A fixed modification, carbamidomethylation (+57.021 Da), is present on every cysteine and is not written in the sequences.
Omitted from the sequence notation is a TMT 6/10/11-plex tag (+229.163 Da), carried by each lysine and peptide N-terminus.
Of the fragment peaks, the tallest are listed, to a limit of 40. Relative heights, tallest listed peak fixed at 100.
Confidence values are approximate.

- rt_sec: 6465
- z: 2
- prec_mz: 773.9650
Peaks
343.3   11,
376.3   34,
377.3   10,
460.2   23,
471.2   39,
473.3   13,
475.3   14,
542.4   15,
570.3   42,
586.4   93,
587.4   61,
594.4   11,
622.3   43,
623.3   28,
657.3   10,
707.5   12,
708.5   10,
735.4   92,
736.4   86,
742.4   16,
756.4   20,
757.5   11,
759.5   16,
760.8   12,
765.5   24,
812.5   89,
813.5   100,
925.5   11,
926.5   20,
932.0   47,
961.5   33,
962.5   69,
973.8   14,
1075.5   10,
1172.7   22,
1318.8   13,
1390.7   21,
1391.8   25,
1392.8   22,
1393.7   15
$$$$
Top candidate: GSTFLPEPLK, secure, 99%
Modified residues: only the fixed ones
Elemental formula: C67[13C]8H121N13[15N]2O19
Monoisotopic mass: 1545.9172 Da
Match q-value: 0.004
Protein: Synaptojanin-1 (SYNJ1, O43426)
Position in protein: 1233-1242
Taxon: Homo sapiens
Order not fixed by the main ion series: G1-T3, P6-E7, P8-L9
Fragment annotation: 586.4 [y3], 735.4 [b5], 812.5 [y5], 622.3 [b4], 376.3 [y1], 961.5 [b7], 475.3 [b3], 707.5 [a5], 594.4 [a4], 925.5 [y6], 377.3 [y1 M+1]

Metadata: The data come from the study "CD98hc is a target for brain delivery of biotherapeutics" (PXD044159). Material from Homo sapiens was analysed. The protease used was trypsin. The instrument in this experiment was Orbitrap Fusion; ions were fragmented by CID. Fragment masses are of low resolution, good to about 0.5 m/z.